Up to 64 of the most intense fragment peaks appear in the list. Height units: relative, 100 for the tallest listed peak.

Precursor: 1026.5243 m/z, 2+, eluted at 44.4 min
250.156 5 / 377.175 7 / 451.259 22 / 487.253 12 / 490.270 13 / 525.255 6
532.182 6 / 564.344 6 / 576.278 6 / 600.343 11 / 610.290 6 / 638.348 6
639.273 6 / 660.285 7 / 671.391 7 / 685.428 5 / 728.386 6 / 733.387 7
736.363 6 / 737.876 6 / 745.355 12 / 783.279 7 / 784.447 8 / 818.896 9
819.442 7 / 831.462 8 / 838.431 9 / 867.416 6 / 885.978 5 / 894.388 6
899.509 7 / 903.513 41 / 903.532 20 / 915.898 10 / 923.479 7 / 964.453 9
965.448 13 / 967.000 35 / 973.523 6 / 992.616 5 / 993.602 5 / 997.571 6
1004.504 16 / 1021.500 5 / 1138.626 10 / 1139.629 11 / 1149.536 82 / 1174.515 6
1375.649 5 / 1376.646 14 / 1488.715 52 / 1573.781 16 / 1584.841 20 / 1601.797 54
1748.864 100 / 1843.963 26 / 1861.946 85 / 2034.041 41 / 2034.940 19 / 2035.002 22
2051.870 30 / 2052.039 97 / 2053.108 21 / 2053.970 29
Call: GGYVLKDC(cam)AGQPELIFIAT
Confidence in the match: 99%
Modifications: carbamidomethylation on C8
Chemical formula: C93H146N22O28S
Error: -2.8 ppm
Backbone bonds with an ion: 11 of 18
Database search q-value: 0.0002
Protein's organism: Escherichia coli
Peptide ends: one end was not made by the enzyme
Ions assigned:
| m/z | ion |
|---|---|
| 377.175 | b4 |
| 451.259 | y4 |
| 490.270 | b5 |
| 564.344 | y5 |
| 600.343 | b6-H2O |
| 733.387 | b7 |
| 838.431 | y15^2 |
| 903.513 | y8 |
| 964.453 | b9 |
| 967.000 | b18^2 |
| 1149.536 | b11 |
| 1375.649 | b13 |
| 1488.715 | b14 |
| 1601.797 | b15 |
| 1748.864 | b16 |
| 1843.963 | b17-H2O |
| 1861.946 | b17 |
| 2052.039 | precursor |

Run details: The study's record names Saccharomyces cerevisiae and Escherichia coli str. K-12 substr. W3110. Proteins were proteolysed with trypsin. What were the spectra measured on? Bruker Daltonics timsTOF series.